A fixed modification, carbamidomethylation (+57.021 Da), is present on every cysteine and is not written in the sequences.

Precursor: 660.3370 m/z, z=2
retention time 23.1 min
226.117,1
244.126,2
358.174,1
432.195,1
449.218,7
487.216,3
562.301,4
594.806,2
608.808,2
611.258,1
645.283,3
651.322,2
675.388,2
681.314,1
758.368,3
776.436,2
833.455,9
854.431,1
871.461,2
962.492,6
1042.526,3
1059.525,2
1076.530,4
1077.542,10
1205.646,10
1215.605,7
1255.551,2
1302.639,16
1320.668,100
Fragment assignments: 449.218 -> y(4), 562.301 -> y(5), 675.388 -> y(6), 776.436 -> y(7), 833.455 -> y(8), 962.492 -> y(9), 1076.530 -> y(10), 244.126 -> b(2), 358.174 -> b(3), 487.216 -> b(4), 645.283 -> b(6), 758.368 -> b(7), 871.461 -> b(8), 1042.526 -> b(10), 432.195 -> y(4)-17, 1059.525 -> y(10)-17, 226.117 -> b(2)-18, 854.431 -> b(8)-17, 651.322 -> prec-18^2
Peptide call: DKNEGTLIGNMK [0.99]
Modified residues: none
Formula: C54H94N16O20S
Calculated mass: 1318.6551 Da
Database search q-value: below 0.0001
Measured neutral mass: 1318.659 Da
Residues whose order the peaks leave open: D1-K2, G9-N10, M11-K12

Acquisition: The origin of the sample is Flavobacterium johnsoniae. Digestion of the proteins employed trypsin. Instrument used: timsTOF Pro.